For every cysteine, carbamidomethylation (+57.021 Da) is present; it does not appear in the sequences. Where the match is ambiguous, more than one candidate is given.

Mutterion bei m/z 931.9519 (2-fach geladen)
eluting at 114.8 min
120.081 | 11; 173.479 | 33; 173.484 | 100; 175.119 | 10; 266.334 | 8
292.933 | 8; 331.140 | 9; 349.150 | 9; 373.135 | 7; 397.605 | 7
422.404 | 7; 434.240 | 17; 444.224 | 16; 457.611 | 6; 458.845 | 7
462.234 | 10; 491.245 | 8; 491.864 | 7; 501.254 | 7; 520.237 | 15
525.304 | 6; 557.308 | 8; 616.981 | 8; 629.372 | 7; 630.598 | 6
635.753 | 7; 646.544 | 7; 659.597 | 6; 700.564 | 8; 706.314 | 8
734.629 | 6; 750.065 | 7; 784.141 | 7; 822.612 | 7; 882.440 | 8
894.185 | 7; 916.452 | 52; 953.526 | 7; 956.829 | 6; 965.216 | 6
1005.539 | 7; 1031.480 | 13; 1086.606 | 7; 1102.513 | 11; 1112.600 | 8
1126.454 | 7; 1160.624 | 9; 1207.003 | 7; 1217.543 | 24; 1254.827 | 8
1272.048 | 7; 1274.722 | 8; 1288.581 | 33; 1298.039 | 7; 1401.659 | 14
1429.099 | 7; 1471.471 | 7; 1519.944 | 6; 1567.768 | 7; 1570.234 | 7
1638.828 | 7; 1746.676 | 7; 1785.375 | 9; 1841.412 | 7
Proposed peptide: SGFGLLADADPLWTEDR (0.99)
Molecular formula: C83H123N21O28; Mass error: +2.5 ppm; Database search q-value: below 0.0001; Protein: Phosphoglycerate mutase (CHLRE_06g293150v5, A0A2K3DQE1); Protein positions: 263-279; Order not fixed by the main ion series: S1-G4, P11-L12, T14-D16
Peak labels:
916.45,y7
1288.58,y11
1217.54,y10
434.24,a5
444.22,b5-H2O
520.24,y4
1401.66,y12
1031.48,y8
1102.51,y9
120.08,immonium F
175.12,y1
462.23,b5
349.15,b4
331.14,b4-H2O
557.31,b6-H2O
706.31,y5
373.14,int. ADAD

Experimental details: Source organism: Chlamydomonas reinhardtii. Sample conditions: material: soluble secretome of mating gametes; extract: SDS-PAGE gel slice, tryptic digest. The peptides come from proteins digested with trypsin. The mass spectrometer used was Orbitrap Fusion, with HCD as the fragmentation method.